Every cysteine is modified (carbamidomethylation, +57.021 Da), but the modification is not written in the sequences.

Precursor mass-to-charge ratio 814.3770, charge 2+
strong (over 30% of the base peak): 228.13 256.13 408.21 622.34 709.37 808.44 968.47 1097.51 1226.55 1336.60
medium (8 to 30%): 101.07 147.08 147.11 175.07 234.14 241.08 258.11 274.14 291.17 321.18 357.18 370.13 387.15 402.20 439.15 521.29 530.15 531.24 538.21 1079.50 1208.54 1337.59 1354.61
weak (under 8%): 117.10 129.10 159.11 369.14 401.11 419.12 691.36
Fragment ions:
147.11 y1
234.14 y2
321.18 y3
408.21 y4
521.29 y5
622.34 y6
709.37 y7
808.44 y8
968.47 y9
1097.51 y10
1226.55 y11
1354.61 y12
175.07 b2
274.14 b3
402.20 b4
531.24 b5
129.10 y1-H2O
691.36 y7-H2O
1079.50 y10-H2O
1208.54 y11-H2O
1336.60 y12-H2O
1337.59 y12-NH3
256.13 b3-H2O
147.08 a2
228.13 int(VQ)
258.11 int(QE)
357.18 int(VQE)
369.14 int(QEE-H2O)
387.15 int(QEE)
401.11 int(EEC-H2O)
419.12 int(EEC)
101.07 immonium Q
Top hit: SSVQEECVSTISSSK, 0.99
Mods: only the fixed ones
Elemental formula: C64H110N18O29S
Theoretical neutral mass: 1626.7407 Da
Precursor mass error: -0.8 ppm
Matched intensity: 91%
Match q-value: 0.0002
Order not fixed by the main ion series: none

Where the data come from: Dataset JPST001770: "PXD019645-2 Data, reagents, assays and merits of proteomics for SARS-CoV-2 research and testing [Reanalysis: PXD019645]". enzyme=trypsin. The spectra were recorded on Orbitrap Fusion Lumos.